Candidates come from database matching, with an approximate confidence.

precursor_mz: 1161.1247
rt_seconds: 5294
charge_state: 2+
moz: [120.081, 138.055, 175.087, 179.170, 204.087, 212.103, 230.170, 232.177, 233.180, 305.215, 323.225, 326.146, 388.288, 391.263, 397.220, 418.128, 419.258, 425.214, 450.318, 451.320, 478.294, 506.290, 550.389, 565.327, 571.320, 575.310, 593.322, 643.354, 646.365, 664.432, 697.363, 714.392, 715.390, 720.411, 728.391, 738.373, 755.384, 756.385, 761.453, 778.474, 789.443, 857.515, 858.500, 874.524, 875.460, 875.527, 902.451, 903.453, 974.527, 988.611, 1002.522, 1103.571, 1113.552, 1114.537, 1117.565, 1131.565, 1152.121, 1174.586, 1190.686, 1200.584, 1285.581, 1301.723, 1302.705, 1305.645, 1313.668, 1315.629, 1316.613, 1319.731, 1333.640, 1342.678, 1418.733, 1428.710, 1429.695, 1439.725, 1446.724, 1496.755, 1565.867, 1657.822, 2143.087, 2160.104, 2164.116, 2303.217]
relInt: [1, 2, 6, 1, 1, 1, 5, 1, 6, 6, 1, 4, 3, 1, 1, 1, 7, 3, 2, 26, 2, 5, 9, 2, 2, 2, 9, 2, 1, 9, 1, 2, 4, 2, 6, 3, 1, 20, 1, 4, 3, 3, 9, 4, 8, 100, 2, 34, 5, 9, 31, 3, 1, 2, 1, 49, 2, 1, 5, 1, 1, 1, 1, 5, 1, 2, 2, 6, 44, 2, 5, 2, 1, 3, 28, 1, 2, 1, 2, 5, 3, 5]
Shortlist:
#1 (tmtpro)-NSSYFVEW(ox)IPNNVK(tmtpro): highly likely, 90%
Explained intensity: 85%
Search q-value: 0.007
Ions assigned:
875.527 y5
1131.565 b7
1333.640 b8
903.453 b5
1002.522 b6
1446.724 b9
451.320 y1
756.385 b4
858.500 y5-NH3
664.432 y3
593.322 b3
988.611 y6
550.389 y2
875.460 a5
419.258 b1
728.391 a4
305.215 whole tag
1319.731 y8
1305.645 a8
506.290 b2
974.527 a6
1190.686 y7
1418.733 a9
778.474 y4
326.146 PNN internal
738.373 b4-H2O
1103.571 a7
425.214 PNNV internal
1315.629 b8-H2O
1316.613 b8-NH3
1428.710 b9-H2O
1565.867 y10
478.294 a2
565.327 a3
1114.537 b7-NH3
575.310 b3-H2O
1152.121 precursor-H2O²⁺
1429.695 b9-NH3
1301.723 y8-H2O
120.081 immonium F
212.103 PN internal
391.263 a1
1113.552 b7-H2O
1302.705 y8-NH3
1657.822 b11
761.453 y4-NH3

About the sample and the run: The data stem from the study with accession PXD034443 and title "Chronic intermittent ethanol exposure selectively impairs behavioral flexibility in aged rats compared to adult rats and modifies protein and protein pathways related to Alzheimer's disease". Taxon: Rattus norvegicus. Recorded for this sample: material: hippocampus; time: young adult (8 weeks old at start); tmt mix: ethanol gavage and water gavage rats; fraction: 11. The proteins underwent trypsin digestion. Tandem mass spectra were obtained on Q Exactive HF.